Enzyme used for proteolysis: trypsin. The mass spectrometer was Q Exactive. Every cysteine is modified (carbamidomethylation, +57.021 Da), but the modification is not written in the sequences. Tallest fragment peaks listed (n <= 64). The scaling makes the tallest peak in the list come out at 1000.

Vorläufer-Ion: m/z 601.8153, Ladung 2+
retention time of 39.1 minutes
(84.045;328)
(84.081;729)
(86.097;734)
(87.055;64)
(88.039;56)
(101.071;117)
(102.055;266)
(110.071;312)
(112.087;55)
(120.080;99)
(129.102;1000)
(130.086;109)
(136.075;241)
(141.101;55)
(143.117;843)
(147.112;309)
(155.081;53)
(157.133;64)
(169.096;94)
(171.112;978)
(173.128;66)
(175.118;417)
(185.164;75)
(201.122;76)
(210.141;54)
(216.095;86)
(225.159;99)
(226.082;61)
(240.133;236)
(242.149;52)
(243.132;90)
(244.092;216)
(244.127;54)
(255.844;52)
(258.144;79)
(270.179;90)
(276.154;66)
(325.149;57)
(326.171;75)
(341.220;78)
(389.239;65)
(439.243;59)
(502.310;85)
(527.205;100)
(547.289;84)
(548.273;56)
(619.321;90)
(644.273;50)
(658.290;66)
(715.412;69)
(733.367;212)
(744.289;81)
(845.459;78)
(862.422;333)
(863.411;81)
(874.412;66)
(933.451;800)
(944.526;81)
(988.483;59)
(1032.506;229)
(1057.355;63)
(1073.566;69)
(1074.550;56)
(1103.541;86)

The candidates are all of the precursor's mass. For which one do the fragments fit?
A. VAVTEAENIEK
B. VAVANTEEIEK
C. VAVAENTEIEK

Choose C, VAVAENTEIEK. Count of matched b and y ions: 8 for A, 10 for B and 12 for C.

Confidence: confident, 99%
Matched peaks: {"imm. E-H2O": 84.045, "imm. K-NH3": 84.081, "imm. L/I": 86.097, "imm. N": 87.055, "imm. E": 102.055, "y1-H2O": 129.102, "y1-NH3": 130.086, "a2": 143.117, "y1": 147.112, "b2": 171.112, "NT internal": 216.095, "EN-H2O internal": 226.082, "AVA internal": 242.149, "EI internal": 243.132, "EN internal": 244.092, "y2-H2O": 258.144, "b3": 270.179, "y2": 276.154, "b4": 341.220, "y3": 389.239, "y5": 619.321, "y6": 733.367, "y7": 862.422, "y8": 933.451, "y9": 1032.506, "y10": 1103.541}